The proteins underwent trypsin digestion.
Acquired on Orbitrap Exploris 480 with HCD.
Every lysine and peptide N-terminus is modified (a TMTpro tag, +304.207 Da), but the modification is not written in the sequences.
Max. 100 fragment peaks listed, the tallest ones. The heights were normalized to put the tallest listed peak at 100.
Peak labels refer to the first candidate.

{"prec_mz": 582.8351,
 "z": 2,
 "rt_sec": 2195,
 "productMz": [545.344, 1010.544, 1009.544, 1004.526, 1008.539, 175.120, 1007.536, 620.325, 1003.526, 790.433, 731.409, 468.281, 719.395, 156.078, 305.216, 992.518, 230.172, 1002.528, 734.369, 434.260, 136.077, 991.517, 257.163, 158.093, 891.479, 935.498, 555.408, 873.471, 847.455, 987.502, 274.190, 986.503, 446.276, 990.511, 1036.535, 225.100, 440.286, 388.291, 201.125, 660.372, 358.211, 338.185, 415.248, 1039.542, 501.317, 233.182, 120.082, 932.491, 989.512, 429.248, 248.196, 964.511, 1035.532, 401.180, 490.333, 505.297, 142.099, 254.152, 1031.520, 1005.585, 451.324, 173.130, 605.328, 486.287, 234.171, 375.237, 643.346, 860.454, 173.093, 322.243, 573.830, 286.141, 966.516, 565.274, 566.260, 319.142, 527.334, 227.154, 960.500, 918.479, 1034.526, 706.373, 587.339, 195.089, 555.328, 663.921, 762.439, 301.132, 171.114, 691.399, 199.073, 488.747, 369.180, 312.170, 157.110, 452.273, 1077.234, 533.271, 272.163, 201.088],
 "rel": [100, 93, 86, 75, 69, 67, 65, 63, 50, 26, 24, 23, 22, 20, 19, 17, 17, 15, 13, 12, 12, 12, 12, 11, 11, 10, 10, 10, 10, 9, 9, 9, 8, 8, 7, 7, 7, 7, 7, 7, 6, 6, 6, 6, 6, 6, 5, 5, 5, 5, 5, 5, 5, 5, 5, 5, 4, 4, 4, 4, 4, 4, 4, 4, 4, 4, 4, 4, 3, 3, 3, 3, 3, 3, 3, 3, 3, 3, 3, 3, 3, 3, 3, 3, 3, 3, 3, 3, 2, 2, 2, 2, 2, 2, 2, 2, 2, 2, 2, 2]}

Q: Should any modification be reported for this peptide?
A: No modification to report.

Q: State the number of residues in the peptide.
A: Residue count: 8.

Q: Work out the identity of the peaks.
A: 175.12 -> y1; 274.19 -> y2; 375.24 -> y3; 446.28 -> y4; 545.34 -> y5; 660.37 -> y6; 731.41 -> y7; 434.26 -> b1; 505.30 -> b2; 620.33 -> b3; 719.40 -> b4; 790.43 -> b5; 891.48 -> b6; 157.11 -> y1-H2O; 158.09 -> y1-NH3; 257.16 -> y2-NH3; 358.21 -> y3-NH3; 429.25 -> y4-NH3; 527.33 -> y5-H2O; 643.35 -> y6-NH3; 873.47 -> b6-H2O; 691.40 -> a4; 762.44 -> a5; 573.83 -> prec-H2O²⁺; 254.15 -> int VAT-H2O; 272.16 -> int VAT; 286.14 -> int ADV; 305.22 -> whole tag

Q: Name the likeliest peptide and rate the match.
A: EADVATVR, confident

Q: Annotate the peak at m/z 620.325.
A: It is b3 at m/z 620.325: the first 3 residues (EAD), charge 1+.

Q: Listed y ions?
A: y1, y2, y3, y4, y5, y6 and y7.

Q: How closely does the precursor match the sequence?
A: The computed m/z is 582.8308; the error is therefore +7.3 ppm.

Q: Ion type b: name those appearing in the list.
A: b1, b2, b3, b4, b5 and b6.